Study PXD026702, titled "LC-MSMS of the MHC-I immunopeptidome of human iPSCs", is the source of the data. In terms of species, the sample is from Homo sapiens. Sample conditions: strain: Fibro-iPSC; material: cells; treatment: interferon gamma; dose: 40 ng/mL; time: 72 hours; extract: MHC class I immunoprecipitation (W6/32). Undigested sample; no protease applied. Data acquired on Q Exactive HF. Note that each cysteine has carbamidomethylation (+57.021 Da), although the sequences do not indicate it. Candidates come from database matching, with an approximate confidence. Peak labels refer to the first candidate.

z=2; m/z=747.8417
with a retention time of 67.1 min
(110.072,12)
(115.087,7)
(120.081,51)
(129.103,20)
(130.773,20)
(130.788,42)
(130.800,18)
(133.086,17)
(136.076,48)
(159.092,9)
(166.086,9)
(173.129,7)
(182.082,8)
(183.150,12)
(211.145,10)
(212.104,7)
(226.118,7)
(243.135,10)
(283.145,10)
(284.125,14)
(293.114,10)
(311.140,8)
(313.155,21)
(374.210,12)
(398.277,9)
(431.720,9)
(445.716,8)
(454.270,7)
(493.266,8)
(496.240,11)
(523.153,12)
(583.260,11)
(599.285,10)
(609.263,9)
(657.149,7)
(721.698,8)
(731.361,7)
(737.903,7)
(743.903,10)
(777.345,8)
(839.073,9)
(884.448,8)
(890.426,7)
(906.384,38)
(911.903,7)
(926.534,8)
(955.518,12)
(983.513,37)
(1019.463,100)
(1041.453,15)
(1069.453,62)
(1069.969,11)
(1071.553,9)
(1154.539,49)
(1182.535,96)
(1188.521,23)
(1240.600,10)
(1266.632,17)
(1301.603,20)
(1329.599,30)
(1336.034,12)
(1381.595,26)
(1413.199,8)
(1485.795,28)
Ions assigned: 166.086 is y(1) +F | 313.155 is y(2) +F | 1381.595 is y(10) | 211.145 is b(2) +LP | 374.210 is b(3) +Y | 890.426 is b(7) | 445.716 is b(7)++ | 1019.463 is b(8) +E | 1182.535 is b(9) +Y | 1329.599 is b(10) +F | 583.260 is b(9)-NH3++ | 183.150 is a(2) | 1154.539 is a(9) | 1301.603 is a(10) | 777.345 is int PYNHQH | 110.072 is imm. H | 120.081 is imm. F | 136.076 is imm. Y
Best match: LPYNHQHEYFF (confidence 99%)
Mods: none | Theoretical neutral mass: 1493.6728 Da | Matched intensity: 45% | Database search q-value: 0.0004 | From protein: Acyl-CoA 6-desaturase (FADS2, O95864) | Protein's organism: Homo sapiens | Precursor neutral mass: 1493.669 Da | Residues whose order the peaks leave open: N4-H7